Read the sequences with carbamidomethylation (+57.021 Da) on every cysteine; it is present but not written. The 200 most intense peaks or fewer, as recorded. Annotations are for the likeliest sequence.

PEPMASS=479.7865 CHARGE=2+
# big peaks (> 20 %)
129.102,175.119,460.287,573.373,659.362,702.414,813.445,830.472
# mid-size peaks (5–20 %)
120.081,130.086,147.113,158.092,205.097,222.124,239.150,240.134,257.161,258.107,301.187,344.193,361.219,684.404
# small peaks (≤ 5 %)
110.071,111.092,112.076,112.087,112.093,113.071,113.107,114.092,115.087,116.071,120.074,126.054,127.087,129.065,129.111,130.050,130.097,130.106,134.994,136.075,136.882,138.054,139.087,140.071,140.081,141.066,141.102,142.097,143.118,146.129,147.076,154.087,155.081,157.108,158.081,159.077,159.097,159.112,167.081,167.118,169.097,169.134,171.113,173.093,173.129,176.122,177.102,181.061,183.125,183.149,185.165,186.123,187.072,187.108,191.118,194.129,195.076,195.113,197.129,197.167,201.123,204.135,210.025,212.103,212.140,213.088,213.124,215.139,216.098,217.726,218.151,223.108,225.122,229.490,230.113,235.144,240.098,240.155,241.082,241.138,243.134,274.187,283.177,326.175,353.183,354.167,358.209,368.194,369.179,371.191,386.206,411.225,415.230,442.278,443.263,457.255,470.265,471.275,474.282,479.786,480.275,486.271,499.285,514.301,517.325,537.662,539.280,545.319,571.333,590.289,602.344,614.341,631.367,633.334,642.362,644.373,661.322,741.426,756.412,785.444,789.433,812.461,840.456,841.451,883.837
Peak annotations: y6 = 702.41; y7 = 830.47; y5 = 573.37; y1 = 175.12; y4 = 460.29; y7-17 = 813.45; y3 = 361.22; b2-17 = 240.13; b2-18 = 239.15; b2 = 257.16; y3-17 = 344.19; y1-17 = 158.09; internal QE = 258.11; y6-18 = 684.40; y7-18 = 812.46; internal VS = 187.11; internal VS-28 = 159.11; R-17 immonium = 112.09; a3 = 358.21; internal QEI = 371.19; y2 = 274.19; b3-17 = 369.18; b3 = 386.21; y1-18 = 157.11; internal EI-28 = 215.14; internal QE-18 = 240.10; internal EI = 243.13; internal QE-28 = 230.11; y4-17 = 443.26; b3-18 = 368.19; internal QEI-18 = 353.18; internal VS-18 = 169.10; y1 13C = 176.12; prec-17^2 = 471.28; b2-18 13C = 240.16; b4 = 499.29; b2-17 13C = 241.14; prec^2 = 479.79; y1-17 13C = 159.10; y4-18 = 442.28; internal EI-18 = 225.12
Candidate: KQEIVSVR
Chance of being right: 99%
PTMs: none; Precursor error: -2.4 ppm; Bond coverage: 7 of 7; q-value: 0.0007; Precursor neutral mass: 957.558 Da

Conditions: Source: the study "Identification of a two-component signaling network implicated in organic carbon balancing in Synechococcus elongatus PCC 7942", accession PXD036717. Origin (species): Synechococcus elongatus PCC 7942 = FACHB-805. Protease used: trypsin. MS/MS acquired on Q Exactive. Charge deconvolution was applied to those fragments whose charge was readable.